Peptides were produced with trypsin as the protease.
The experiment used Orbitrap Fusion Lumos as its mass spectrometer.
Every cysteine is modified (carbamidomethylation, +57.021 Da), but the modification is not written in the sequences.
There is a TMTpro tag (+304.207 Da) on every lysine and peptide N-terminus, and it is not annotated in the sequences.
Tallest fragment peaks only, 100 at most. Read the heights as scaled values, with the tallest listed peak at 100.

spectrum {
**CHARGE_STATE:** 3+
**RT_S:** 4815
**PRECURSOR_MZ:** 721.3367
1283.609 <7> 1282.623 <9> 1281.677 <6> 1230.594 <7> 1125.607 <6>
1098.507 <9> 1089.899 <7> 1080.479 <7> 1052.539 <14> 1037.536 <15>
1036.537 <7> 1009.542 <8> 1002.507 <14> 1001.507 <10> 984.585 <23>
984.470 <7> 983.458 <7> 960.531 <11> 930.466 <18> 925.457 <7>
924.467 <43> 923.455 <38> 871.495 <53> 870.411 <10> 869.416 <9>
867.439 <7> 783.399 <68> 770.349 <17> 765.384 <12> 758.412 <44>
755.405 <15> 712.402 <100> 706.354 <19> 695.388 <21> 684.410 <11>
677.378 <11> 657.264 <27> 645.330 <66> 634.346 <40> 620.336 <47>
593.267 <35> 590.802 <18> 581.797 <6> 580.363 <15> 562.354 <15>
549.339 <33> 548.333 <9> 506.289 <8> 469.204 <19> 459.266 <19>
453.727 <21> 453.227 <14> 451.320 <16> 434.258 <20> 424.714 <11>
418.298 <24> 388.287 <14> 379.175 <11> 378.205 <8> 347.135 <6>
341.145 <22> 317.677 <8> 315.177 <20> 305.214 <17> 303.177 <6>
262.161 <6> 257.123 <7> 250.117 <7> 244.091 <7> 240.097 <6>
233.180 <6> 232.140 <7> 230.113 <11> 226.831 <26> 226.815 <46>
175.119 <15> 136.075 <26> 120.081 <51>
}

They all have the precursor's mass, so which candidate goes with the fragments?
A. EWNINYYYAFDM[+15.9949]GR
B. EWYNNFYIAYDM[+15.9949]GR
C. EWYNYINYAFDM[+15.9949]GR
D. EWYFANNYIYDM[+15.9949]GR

D
b and y ions matched to peaks: 5 for A, 7 for B, 6 for C and 10 for D.

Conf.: 0.99
Assigned peaks: 175.12 is y1, 232.14 is y2, 379.18 is y3, 657.26 is y5, 770.35 is y6, 434.26 is b1, 620.34 is b2, 783.40 is b3, 930.47 is b4, 1001.51 is b5, 315.18 is y3-CH4SO, 593.27 is y5-CH4SO, 706.35 is y6-CH4SO, 869.42 is y7-CH4SO, 983.46 is y8-CH4SO, 765.38 is b3-H2O, 755.41 is a3, 120.08 is immonium F, 136.08 is immonium Y, 305.21 is whole tag